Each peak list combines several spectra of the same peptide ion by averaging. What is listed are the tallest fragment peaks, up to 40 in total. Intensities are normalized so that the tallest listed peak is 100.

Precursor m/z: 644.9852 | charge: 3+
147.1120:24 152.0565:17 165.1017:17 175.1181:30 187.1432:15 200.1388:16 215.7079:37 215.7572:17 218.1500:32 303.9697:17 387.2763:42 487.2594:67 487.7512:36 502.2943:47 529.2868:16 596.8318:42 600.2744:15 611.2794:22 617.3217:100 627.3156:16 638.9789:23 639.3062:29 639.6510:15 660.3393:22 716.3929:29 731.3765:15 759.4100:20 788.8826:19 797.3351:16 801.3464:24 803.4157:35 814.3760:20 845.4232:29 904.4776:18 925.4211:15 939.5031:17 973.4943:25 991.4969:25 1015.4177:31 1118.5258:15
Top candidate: QDIDRWQSTSVN(deam)DVLR
Confidence in the match: 0.99
Modifications: deamidation on N12
Elemental formula: C81H129N25O30
Theoretical neutral mass: 1931.9337 Da
Matched intensity: 52%
Cleavages seen: 12 of 15
Stretches of unproven order: Q1-D2, R5-W6, V14-L15
Fragment assignments:
y1: 175.1181
y3: 387.2763
y4: 502.2943
b10-H2O++: 600.2744
b5-NH3: 611.2794
y5: 617.3217
p-H2O+++: 638.9789
p-NH3+++: 639.3062
p-NH3+++ M+1: 639.6510
y6: 716.3929
y12++: 731.3765
y13++: 788.8826
y7: 803.4157
b6: 814.3760
y14++: 845.4232
y8: 904.4776
b7-NH3: 925.4211
y9-H2O: 973.4943
y9: 991.4969

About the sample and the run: This sample is of Escherichia coli origin. Fragment ions were generated by HCD.